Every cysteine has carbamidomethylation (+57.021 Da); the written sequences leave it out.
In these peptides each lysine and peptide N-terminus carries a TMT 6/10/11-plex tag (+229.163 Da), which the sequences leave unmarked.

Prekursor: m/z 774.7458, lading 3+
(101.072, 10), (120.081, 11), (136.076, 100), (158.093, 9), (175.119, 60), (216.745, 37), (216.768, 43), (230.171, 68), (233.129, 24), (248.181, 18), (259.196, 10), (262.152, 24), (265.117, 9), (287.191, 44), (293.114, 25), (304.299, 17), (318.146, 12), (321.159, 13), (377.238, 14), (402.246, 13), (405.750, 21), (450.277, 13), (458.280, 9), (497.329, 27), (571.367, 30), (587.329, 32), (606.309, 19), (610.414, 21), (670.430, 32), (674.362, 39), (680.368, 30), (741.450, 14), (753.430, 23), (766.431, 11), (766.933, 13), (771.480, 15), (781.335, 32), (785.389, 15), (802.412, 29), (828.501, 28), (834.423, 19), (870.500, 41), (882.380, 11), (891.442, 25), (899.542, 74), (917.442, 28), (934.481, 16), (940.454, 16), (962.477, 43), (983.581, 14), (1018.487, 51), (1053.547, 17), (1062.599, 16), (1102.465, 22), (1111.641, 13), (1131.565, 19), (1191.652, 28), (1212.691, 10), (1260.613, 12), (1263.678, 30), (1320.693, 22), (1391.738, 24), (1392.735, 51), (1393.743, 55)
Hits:
1. DLLVTGAYEITDQSGGAGGLR (0.99)
Share of listed intensity explained: 43%
Backbone bonds with an ion: 15 of 20
Protein match: Transmembrane emp24 domain-containing protein 10 (Tmed10, Q63584)
Protein positions: 51-71
Organism: Rattus norvegicus
Observed mass: 2321.216 Da
Residues whose order the peaks leave open: D1-L2, G15-A17, G18-L20
Fragment annotation: 101.07 imm Q | 136.08 imm Y | 158.09 y1-NH3 | 175.12 y1 | 230.17 tag ion | 402.25 y4 | 458.28 b2 | 571.37 b3 | 587.33 y7 | 670.43 b4 | 674.36 y8 | 771.48 b5 | 785.39 y9-NH3 | 802.41 y9 | 828.50 b6 | 899.54 b7 | 917.44 y10 | 1018.49 y11 | 1062.60 b8 | 1131.57 y12 | 1191.65 b9 | 1260.61 y13
Another precursor seems to contribute: GPILMELQTYR/2 at m/z 775.44, with 497.33 b3 | 610.41 b4 | 680.37 y5 | 741.45 b5 | 870.50 b6 | 940.45 y7 | 983.58 b7 | 1111.64 b8 | 1212.69 b9 | 1263.68 y10

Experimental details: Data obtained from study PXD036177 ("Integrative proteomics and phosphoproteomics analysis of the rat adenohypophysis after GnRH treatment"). Sample: Rattus norvegicus. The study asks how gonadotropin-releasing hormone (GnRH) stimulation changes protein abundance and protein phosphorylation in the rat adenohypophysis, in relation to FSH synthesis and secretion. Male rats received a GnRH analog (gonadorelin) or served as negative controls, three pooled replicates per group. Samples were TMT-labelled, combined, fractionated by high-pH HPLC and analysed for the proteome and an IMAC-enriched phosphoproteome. Experimental condition: material: adenohypophysis; multiplexed conditions: negative control and GnRH (gonadorelin) treated. The proteins were cleaved with trypsin. Mass spectrometer: Q Exactive HF. Fragmentation method: HCD.